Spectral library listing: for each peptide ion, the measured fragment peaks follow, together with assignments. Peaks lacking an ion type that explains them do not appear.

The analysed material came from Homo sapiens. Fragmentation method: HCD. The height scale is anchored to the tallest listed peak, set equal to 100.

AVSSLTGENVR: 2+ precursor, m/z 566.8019
143.118 | 54.9 = a2
171.113 | 32.8 = b2
175.071 | 3.4 = SS internal
175.119 | 5.3 = y1
215.139 | 2.8 = LT internal
240.133 | 3.7 = b3-H2O
258.145 | 6.8 = b3
270.145 | 10.6 = SSL-H2O internal
288.155 | 3.3 = SSL internal
327.167 | 8.4 = b4-H2O
345.176 | 2.6 = b4
359.193 | 4.7 = SLTG internal
385.711 | 3.7 = y7-H2O^2
388.231 | 8.4 = y3
389.202 | 2.7 = SSLT internal
394.716 | 3.1 = y7^2
429.229 | 5.1 = y8-H2O^2
440.251 | 4.3 = b5-H2O
472.744 | 8.7 = y9-H2O^2
517.271 | 5.4 = y4
558.290 | 10.2 = precursor-NH3^2
574.294 | 51.0 = y5
675.342 | 100.0 = y6
788.426 | 25.1 = y7
857.454 | 2.5 = y8-H2O
875.459 | 28.5 = y8
944.478 | 8.2 = y9-H2O
962.490 | 99.2 = y9
Estimated probability: 99%

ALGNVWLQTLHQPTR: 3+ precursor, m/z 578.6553
101.071 | 15.6 = Imm-Q
110.072 | 32.1 = Imm-H
157.134 | 100.0 = a2
158.092 | 9.8 = y1-NH3
159.092 | 32.2 = Imm-W
172.072 | 32.6 = GN internal
175.119 | 46.2 = y1
185.129 | 33.9 = b2
226.120 | 9.7 = QP internal
242.150 | 14.4 = b3
271.140 | 19.4 = GNV internal
286.156 | 9.9 = VW internal
373.219 | 35.2 = y3
481.762 | 9.8 = y8-H2O^2
482.261 | 10.4 = y8-H2O^2 M+1
484.251 | 9.2 = y4-NH3
501.278 | 19.6 = y4
547.313 | 12.6 = y9^2
638.336 | 35.8 = y5
751.423 | 19.1 = y6
852.466 | 32.3 = y7
980.528 | 45.8 = y8
1093.610 | 25.6 = y9
1279.678 | 10.0 = y10
Estimated probability: 99%